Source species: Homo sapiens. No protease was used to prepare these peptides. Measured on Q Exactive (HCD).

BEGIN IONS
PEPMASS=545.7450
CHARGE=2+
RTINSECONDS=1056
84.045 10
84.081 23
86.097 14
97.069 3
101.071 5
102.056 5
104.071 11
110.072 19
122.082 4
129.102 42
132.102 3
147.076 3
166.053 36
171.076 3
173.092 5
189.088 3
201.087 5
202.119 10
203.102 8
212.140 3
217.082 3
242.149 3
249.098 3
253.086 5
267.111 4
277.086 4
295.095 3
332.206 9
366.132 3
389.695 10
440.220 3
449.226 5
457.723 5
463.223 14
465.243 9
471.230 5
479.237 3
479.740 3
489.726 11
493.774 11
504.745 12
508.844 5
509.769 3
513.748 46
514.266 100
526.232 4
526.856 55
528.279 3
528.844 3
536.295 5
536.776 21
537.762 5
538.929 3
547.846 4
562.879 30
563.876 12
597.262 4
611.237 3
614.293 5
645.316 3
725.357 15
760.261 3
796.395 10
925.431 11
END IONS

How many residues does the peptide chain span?
Its length is 9 residues.

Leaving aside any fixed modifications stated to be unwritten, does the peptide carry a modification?
Yes. Modification list: cyclisation to pyroglutamate on the N-terminus and oxidation on M9.

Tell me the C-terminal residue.
The residue is methionine (M).

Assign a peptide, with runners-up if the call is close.
1. [Gln->pyro-Glu]-QEREAKAEM[Oxidation], confident

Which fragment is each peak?
ion	m/z
a1	84.05
imm(K-NH3)	84.08
imm(Q)	101.07
imm(E)	102.06
y1	166.05
y2-H2O	277.09
y2	295.10
y3	366.13
b7-H2O++	389.70
b8++	463.22
parent-CH4SO++	513.75
b4	526.23
b5	597.26
b6	725.36
b7	796.40
b8	925.43

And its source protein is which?
Coatomer subunit delta (ARCN1, P48444), residues 151 to 159.

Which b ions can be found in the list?
b4, b5, b6, b7 and b8.

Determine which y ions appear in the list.
y1, y2 and y3.

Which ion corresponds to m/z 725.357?
m/z 725.357 corresponds to b6, i.e. the first 6 residues (QEREAK), charge 1+.